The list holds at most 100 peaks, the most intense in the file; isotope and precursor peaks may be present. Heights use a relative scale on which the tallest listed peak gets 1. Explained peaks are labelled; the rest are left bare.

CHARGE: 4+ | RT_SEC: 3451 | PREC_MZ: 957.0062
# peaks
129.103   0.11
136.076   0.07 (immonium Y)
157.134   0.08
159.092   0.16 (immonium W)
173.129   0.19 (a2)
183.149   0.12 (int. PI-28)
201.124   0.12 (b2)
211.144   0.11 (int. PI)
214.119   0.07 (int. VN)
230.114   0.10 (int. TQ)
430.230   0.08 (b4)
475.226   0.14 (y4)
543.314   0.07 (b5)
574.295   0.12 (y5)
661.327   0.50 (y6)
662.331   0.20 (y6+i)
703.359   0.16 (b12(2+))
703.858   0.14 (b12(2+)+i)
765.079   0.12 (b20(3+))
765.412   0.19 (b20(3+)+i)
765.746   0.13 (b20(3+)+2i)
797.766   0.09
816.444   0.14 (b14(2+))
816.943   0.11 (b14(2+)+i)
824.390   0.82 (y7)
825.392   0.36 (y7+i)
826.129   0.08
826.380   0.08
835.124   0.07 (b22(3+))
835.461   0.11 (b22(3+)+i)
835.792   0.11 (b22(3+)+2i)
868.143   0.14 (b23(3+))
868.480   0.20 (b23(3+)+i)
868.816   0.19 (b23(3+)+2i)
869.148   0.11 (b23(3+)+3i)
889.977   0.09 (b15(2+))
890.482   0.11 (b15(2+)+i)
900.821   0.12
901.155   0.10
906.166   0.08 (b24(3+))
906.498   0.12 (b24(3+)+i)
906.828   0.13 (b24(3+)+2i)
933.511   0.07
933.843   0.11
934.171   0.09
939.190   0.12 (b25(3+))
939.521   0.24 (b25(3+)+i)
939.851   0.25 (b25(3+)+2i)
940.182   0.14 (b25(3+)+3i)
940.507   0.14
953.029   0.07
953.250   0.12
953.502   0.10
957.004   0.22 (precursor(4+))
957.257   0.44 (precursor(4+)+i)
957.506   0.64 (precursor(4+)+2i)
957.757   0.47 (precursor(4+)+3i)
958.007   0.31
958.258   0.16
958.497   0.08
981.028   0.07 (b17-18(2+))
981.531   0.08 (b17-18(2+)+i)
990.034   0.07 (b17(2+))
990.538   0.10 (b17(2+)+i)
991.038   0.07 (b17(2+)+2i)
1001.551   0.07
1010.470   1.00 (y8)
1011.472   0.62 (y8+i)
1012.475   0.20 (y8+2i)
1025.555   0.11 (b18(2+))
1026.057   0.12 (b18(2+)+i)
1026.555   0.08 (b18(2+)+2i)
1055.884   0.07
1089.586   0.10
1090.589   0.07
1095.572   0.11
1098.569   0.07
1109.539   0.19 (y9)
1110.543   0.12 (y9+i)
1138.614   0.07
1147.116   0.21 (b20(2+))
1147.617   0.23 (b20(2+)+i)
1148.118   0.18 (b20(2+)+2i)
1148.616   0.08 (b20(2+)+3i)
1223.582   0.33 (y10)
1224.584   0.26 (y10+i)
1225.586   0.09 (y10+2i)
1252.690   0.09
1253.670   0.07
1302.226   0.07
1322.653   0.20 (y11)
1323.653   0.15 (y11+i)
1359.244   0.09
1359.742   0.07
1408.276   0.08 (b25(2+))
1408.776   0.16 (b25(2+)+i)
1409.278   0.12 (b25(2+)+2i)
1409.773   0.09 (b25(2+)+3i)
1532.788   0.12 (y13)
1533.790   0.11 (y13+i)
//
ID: SITQIKYNREGDLLFTVAKDPIVNVWYSVNGER - near certain
PTMs: none; Precursor error: +1.6 ppm; Matched intensity: 83%; Observed mass: 3823.996 Da

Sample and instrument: Species of origin: Homo sapiens. The peptides result from digestion with trypsin. MS/MS fragmentation: HCD.